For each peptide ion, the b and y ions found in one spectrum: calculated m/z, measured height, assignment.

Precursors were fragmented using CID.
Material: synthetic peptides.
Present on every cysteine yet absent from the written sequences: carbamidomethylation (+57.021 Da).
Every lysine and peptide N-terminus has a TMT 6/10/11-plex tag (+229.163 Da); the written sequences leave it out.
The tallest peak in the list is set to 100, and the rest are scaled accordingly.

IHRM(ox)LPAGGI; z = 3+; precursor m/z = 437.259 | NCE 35
132.102 : 2 <y1+>; 189.123 : 3 <y2+>; 246.145 : 2 <y3+>
392.228 : 2 <b4++>; 414.235 : 5 <y5+>; 415.731 : 3 <y8++>
448.771 : 9 <b5++>; 497.297 : 1 <b6++>; 532.815 : 19 <b7++>
561.326 : 19 <b8++>; 589.837 : 100 <b9++>

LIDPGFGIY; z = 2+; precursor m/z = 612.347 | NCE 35
352.187 : 8 <y3+>; 456.338 : 8 <b2+>; 571.365 : 19 <b3+>
653.329 : 15 <y6+>; 725.440 : 4 <b5+>; 768.356 : 4 <y7+>
872.508 : 23 <b6+>; 929.529 : 100 <b7+>; 1042.613 : 12 <b8+>

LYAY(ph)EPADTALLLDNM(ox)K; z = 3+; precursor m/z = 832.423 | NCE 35
343.254 : 3 <b1+>; 376.276 : 29 <y1+>; 433.236 : 5 <y5++>
489.778 : 12 <y6++>; 506.318 : 3 <b2+>; 523.311 : 15 <y2+>
546.320 : 6 <y7++>; 577.355 : 3 <b3+>; 581.839 : 2 <y8++>
632.363 : 3 <y9++>; 637.354 : 28 <y3+>; 689.876 : 8 <y10++>
725.395 : 5 <y11++>; 752.381 : 100 <y4+>; 773.921 : 8 <y12++>
820.384 : 15 <b4+>; 865.465 : 68 <y5+>; 949.427 : 20 <b5+>
959.957 : 2 <y14++>; 978.549 : 28 <y6+>; 1091.633 : 12 <y7+>
1117.517 : 14 <b7+>; 1162.670 : 3 <y8+>; 1232.544 : 8 <b8+>
1333.591 : 3 <b9+>; 1404.629 : 6 <b10+>; 1517.713 : 6 <b11+>
1630.797 : 3 <b12+>

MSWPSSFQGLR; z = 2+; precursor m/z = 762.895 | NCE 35
345.224 : 2 <y3+>; 361.211 : 19 <b1+>; 446.238 : 1 <y8++>
448.243 : 30 <b2+>; 473.283 : 2 <y4+>; 620.352 : 5 <y5+>
634.322 : 39 <b3+>; 707.383 : 5 <y6+>; 731.375 : 5 <b4+>
794.416 : 5 <y7+>; 818.407 : 6 <b5+>; 891.468 : 100 <y8+>
905.439 : 8 <b6+>; 1052.507 : 7 <b7+>; 1077.548 : 24 <y9+>
1164.580 : 44 <y10+>; 1180.566 : 9 <b8+>; 1237.587 : 8 <b9+>
1350.671 : 10 <b10+>

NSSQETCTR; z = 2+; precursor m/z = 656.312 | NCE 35
344.213 : 26 <b1+>; 431.245 : 16 <b2+>; 436.197 : 12 <y3+>
484.709 : 3 <y8++>; 518.277 : 13 <b3+>; 537.245 : 100 <y4+>
646.336 : 64 <b4+>; 666.288 : 4 <y5+>; 775.378 : 81 <b5+>
794.346 : 13 <y6+>; 876.426 : 27 <b6+>; 881.378 : 16 <y7+>
968.410 : 47 <y8+>; 1036.457 : 22 <b7+>; 1137.504 : 18 <b8+>

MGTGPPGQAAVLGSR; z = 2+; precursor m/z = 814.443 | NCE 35
262.151 : 1 <y2+>; 319.172 : 8 <y3+>; 361.211 : 46 <b1+>
418.232 : 28 <b2+>; 429.743 : 4 <y9++>; 432.257 : 12 <y4+>
519.280 : 42 <b3+>; 526.796 : 11 <y11++>; 531.325 : 11 <y5+>
576.301 : 67 <b4+>; 602.362 : 10 <y6+>; 634.341 : 1 <y14++>
673.399 : 28 <y7+>; 770.407 : 1 <b6+>; 801.458 : 4 <y8+>
827.428 : 7 <b7+>; 858.479 : 11 <y9+>; 955.487 : 53 <b8+>
1026.524 : 18 <b9+>; 1052.585 : 94 <y11+>; 1097.561 : 25 <b10+>
1109.606 : 71 <y12+>; 1196.630 : 36 <b11+>; 1210.654 : 19 <y13+>
1267.675 : 100 <y14+>; 1309.714 : 17 <b12+>; 1366.735 : 4 <b13+>
1453.767 : 28 <b14+>

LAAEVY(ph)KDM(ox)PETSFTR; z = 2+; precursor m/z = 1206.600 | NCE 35
343.254 : 2 <b1+>; 414.291 : 5 <b2+>; 423.235 : 1 <y3+>
485.328 : 6 <b3+>; 492.726 : 1 <y8++>; 510.267 : 4 <y4+>
611.315 : 12 <y5+>; 614.371 : 15 <b4+>; 713.440 : 8 <b5+>
714.881 : 4 <b8++>; 740.357 : 2 <y6+>; 836.925 : 2 <b10++>
837.410 : 25 <y7+>; 850.384 : 1 <y11++>; 899.918 : 5 <y12++>
901.446 : 2 <b11++>; 951.970 : 1 <b12++>; 956.469 : 4 <b6+>
964.439 : 2 <y13++>; 984.445 : 59 <y8+>; 995.486 : 2 <b13++>
999.958 : 3 <y14++>; 1035.476 : 9 <y15++>; 1069.020 : 2 <b14++>
1099.472 : 12 <y9+>; 1119.544 : 7 <b15++>; 1313.727 : 6 <b7+>
1428.754 : 100 <b8+>; 1456.730 : 3 <y10+>; 1575.789 : 9 <b9+>
1699.760 : 4 <y11+>; 1798.828 : 4 <y12+>; 1801.885 : 6 <b11+>
1998.908 : 2 <y14+>